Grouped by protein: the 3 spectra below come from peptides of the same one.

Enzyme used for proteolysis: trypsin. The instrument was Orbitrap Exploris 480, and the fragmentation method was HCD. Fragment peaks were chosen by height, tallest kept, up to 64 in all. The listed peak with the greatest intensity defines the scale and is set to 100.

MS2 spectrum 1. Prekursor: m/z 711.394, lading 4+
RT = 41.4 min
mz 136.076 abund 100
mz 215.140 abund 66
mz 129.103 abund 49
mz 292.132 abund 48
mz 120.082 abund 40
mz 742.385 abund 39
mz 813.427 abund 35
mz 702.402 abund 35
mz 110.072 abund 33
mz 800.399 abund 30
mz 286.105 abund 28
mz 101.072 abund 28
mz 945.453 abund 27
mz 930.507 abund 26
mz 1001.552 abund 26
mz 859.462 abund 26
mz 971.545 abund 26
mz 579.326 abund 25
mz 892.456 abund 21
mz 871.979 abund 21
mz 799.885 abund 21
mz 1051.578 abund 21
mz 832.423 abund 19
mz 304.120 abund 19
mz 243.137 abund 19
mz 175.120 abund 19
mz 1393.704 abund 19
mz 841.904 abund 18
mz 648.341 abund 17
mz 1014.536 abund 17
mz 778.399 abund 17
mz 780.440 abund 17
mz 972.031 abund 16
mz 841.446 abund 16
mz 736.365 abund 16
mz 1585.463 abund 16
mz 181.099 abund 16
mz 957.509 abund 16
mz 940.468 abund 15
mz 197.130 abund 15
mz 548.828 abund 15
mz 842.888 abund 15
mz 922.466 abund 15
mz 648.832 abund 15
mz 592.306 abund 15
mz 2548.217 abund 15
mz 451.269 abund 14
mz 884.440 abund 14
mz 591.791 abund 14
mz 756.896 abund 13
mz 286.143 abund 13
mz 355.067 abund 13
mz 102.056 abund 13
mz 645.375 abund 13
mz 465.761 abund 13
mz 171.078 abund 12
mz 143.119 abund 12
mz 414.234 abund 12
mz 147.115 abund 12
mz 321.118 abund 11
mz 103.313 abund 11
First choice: IRDFLGLDAVVIHPPVDTAAYQYIR
Confidence: very high
Ion assignments: 101.07 [imm(Q)], 110.07 [imm(H)], 120.08 [imm(F)], 136.08 [imm(Y)], 175.12 [y1], 286.14 [int. GLD], 451.27 [y3], 465.76 [b8++], 579.33 [y4], 591.79 [y10-NH3++], 645.38 [b5], 648.83 [y11++], 702.40 [b6], 742.39 [y5], 756.90 [y13-H2O++], 813.43 [y6], 871.98 [y15++], 930.51 [b8], 1001.55 [b9], 1014.54 [y18++], 1393.70 [y12]

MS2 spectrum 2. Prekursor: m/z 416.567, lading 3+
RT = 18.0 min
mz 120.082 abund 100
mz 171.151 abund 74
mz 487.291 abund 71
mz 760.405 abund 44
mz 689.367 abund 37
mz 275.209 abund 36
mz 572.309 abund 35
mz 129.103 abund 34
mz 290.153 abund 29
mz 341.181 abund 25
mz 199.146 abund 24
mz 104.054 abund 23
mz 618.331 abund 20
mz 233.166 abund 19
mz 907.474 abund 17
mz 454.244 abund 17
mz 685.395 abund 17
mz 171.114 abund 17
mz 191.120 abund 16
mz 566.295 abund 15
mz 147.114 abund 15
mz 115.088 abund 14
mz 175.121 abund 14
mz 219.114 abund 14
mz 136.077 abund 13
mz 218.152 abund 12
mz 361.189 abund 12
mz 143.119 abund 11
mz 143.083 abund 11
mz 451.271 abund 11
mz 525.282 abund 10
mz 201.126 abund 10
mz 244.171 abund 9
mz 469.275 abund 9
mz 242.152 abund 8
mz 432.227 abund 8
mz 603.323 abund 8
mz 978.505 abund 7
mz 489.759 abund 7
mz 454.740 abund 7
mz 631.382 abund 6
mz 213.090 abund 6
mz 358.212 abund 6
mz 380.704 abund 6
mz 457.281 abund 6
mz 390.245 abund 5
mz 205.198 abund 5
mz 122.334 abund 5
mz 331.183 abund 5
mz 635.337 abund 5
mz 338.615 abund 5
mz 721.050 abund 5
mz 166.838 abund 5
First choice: VVAAFAAMPDKK
Confidence: very high
Ion assignments: 104.05 [imm(M)], 115.09 [int. AA-CO], 120.08 [imm(F)], 129.10 [y1-H2O], 143.08 [int. AA], 143.12 [int. VA-CO], 147.11 [y1], 171.11 [int. VA], 171.15 [a2], 191.12 [int. AF-CO], 199.15 [b2], 213.09 [int. PD], 219.11 [int. AF], 242.15 [int. VAA], 275.21 [y2], 290.15 [int. AAF], 341.18 [int. PDK], 361.19 [int. AAFA], 380.70 [y7++], 454.24 [y8++], 469.28 [y4-H2O], 487.29 [y4], 489.76 [y9++], 525.28 [y10++], 566.30 [y11-NH3++], 618.33 [y5], 689.37 [y6], 760.41 [y7], 907.47 [y8], 978.51 [y9]

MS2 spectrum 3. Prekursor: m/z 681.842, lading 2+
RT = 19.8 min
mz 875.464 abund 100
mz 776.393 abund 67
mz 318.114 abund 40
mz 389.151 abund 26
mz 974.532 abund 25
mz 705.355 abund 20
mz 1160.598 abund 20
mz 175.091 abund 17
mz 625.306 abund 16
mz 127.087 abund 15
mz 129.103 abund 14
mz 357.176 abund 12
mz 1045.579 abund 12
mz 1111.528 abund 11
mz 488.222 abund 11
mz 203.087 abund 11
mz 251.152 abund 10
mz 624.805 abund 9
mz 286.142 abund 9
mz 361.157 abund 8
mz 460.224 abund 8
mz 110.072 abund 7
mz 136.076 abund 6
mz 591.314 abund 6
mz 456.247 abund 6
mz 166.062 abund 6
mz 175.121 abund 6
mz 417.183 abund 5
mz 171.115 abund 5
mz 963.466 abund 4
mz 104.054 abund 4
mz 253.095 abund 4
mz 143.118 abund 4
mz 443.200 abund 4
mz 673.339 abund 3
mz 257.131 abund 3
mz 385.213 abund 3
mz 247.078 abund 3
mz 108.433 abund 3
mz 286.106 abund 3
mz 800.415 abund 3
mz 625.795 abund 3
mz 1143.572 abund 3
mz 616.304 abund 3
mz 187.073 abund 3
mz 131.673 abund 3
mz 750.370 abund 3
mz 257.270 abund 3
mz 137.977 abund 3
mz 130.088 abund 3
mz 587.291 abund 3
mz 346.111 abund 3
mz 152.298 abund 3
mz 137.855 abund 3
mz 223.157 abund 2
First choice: AMDAVVANSETVR
Confidence: very high
Ion assignments: 104.05 [imm(M)], 143.12 [int. AV-CO], 171.12 [int. AV], 175.09 [a2], 175.12 [y1], 187.07 [int. DA], 203.09 [b2], 247.08 [int. MD], 286.14 [int. DAV], 318.11 [b3], 361.16 [a4], 385.21 [int. DAVV], 389.15 [b4], 417.18 [int. MDAV], 460.22 [a5], 488.22 [b5], 587.29 [b6], 591.31 [y5], 705.36 [y6], 776.39 [y7], 875.46 [y8], 974.53 [y9], 1045.58 [y10], 1143.57 [y11-NH3], 1160.60 [y11]

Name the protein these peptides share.
Glycosyl transferase (C3Y92_18720, A0A4P6HUJ3, Solidesulfovibrio carbinolicus).

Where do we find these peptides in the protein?
AMDAVVANSETVR (154-166), IRDFLGLDAVVIHPPVDTAAYQYIR (169-193), VVAAFAAMPDKK (213-224).

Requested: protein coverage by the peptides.
13% coverage, from 50 of 374 residues.